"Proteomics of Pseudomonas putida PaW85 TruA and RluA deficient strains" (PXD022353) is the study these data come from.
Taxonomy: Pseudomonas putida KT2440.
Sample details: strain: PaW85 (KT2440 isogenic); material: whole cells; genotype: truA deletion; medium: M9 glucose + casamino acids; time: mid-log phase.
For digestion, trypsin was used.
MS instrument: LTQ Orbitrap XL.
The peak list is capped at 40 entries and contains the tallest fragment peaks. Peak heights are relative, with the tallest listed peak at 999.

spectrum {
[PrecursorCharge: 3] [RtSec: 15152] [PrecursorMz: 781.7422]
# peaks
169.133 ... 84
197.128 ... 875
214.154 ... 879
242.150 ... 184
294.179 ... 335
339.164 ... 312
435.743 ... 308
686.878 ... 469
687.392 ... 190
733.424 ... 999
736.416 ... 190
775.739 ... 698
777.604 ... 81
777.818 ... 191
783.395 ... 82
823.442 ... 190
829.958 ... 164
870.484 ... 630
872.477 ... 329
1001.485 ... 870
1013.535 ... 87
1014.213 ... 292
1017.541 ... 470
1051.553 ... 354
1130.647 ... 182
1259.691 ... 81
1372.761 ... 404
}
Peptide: QLNSNEWVLELFHGPTLAFK, probability 90%
Modified residues: none; Elemental formula: C110H163N27O30; Calculated mass: 2342.2059 Da; Intensity explained: 65%; Bonds covered: 9 of 19; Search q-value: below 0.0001; Observed mass: 2342.205 Da; Residues whose order the peaks leave open: Q1-L2, N3-W7, G14-A18, F19-K20
Peak labels: 214.154 is a2+; 242.150 is b2+; 294.179 is y2+; 339.164 is b3-NH3+; 435.743 is y8++; 686.878 is y12++; 733.424 is y7+; 736.416 is y13++; 775.739 is precursor-H2O+++; 870.484 is y8+; 1017.541 is y9+; 1051.553 is y18++; 1130.647 is y10+; 1259.691 is y11+; 1372.761 is y12+